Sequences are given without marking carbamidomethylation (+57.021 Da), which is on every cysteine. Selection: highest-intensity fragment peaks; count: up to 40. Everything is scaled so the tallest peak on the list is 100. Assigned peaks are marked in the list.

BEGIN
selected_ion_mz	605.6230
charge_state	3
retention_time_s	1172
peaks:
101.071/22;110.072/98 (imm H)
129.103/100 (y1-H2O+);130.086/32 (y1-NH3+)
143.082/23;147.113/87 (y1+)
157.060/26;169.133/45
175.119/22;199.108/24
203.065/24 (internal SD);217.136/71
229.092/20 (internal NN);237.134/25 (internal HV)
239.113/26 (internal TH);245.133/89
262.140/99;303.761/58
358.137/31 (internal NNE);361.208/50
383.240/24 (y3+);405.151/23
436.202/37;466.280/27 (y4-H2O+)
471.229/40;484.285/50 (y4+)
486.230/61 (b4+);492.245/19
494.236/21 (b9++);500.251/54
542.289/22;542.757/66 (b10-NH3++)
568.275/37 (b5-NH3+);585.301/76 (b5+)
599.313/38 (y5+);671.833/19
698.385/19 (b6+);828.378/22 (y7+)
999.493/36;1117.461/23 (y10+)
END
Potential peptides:
1. KNNEVISDSNDDTHVK - 0.99
Theoretical neutral mass: 1813.8442 Da | Explained intensity: 54% | Cleavages seen: 8 of 15 | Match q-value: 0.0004 | Protein match: Projectin (bt, O76281) | Protein positions: 5109-5124 | Observed mass: 1813.847 Da

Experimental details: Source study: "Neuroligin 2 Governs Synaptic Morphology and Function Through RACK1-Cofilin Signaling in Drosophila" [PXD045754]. This one is from Drosophila melanogaster. Experimental condition: extract: affinity pull-down. Digestion: trypsin. The fragmentation method was HCD, and the measurements were made on Q Exactive.